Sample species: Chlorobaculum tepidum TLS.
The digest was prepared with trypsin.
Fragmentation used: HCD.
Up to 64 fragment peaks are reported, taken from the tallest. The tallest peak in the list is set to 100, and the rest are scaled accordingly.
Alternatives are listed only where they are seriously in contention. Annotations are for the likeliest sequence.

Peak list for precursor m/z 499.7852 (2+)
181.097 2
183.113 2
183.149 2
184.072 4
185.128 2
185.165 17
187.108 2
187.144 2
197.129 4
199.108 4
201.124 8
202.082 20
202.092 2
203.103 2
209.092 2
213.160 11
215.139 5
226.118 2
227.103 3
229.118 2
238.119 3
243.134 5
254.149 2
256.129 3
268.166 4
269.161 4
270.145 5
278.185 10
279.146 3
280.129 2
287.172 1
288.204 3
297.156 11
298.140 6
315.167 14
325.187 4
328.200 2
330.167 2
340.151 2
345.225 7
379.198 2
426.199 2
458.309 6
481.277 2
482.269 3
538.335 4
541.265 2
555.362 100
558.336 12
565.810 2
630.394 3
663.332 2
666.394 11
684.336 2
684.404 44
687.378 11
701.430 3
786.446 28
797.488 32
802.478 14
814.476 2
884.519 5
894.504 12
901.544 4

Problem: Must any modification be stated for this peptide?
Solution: Nope.

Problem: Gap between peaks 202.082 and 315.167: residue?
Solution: The match is leucine or isoleucine (L/I): gap 113.085, residue mass 113.084.

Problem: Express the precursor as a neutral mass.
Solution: The expression (m/z − 1.00728) × 2 evaluates to 997.556 Da.

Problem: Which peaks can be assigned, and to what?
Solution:
ion	m/z
internal SL-H2O	183.11
b2-H2O	184.07
internal EP-CO	199.11
internal SL	201.12
b2	202.08
internal EP-H2O	209.09
internal LE-CO	215.14
internal EP	227.10
internal LE	243.13
internal PLG	268.17
y5^2	278.19
a3	287.17
y2	288.20
b3-H2O	297.16
b3-NH3	298.14
b3	315.17
y3-NH3	328.20
internal SLE	330.17
y3	345.23
b4-H2O	426.20
y4	458.31
y5-NH3	538.34
b5	541.27
y5	555.36
y6-H2O	666.39
y6	684.40
y7	797.49
y8	884.52

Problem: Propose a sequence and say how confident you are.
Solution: NSLEPLGIR
Confidence: secure, 99%

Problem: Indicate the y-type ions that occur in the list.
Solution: y2, y3, y4, y5, y6, y7 and y8.

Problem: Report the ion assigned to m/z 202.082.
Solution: Ion: b2. m/z: 202.082. Corresponds to the first 2 residues (NS), charge 1+.